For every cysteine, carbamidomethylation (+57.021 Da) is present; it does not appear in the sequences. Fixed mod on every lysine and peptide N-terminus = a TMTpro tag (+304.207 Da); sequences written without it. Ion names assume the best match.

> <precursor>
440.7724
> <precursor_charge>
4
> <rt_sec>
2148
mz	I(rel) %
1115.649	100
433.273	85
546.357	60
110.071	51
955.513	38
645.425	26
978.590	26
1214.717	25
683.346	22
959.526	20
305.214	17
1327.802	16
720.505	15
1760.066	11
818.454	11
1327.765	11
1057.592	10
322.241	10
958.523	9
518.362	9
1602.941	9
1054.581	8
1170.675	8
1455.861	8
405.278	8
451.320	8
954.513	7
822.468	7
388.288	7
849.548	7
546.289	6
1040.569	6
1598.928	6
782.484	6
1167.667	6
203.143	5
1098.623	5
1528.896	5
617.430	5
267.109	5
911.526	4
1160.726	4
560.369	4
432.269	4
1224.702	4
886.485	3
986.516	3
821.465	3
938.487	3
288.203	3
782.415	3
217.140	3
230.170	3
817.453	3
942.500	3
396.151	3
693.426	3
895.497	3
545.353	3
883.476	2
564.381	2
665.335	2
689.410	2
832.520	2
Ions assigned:
- 110.071: H immonium
- 203.143: y2+++
- 267.109: internal HE
- 305.214: whole tag
- 396.151: internal HEE
- 405.278: a1
- 433.273: b1
- 451.320: y1
- 518.362: a2
- 546.357: b2
- 617.430: a3
- 645.425: b3
- 720.505: y3
- 782.484: b4
- 832.520: y4-NH3
- 849.548: y4
- 911.526: b5
- 978.590: y5
- 1040.569: b6
- 1098.623: y6-NH3
- 1115.649: y6
- 1214.717: y7
- 1327.802: y8
- 1760.066: precursor
Putative peptide: QLVHEELRK
Assignment confidence: 99%
Chemical formula: C66[13C]14H136N18[15N]4O21; Share of listed intensity explained: 65%; Cleavages seen: 8 of 8; Protein's organism: Rattus norvegicus

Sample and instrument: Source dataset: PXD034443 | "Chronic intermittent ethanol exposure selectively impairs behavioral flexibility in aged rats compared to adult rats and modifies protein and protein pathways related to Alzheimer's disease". Organism of origin: Rattus norvegicus. Sample conditions: material: hippocampus; time: aged (70 weeks old at start); tmt mix: ethanol gavage and water gavage rats; fraction: 4. Proteins were subjected to digestion with trypsin. The instrument was Q Exactive HF.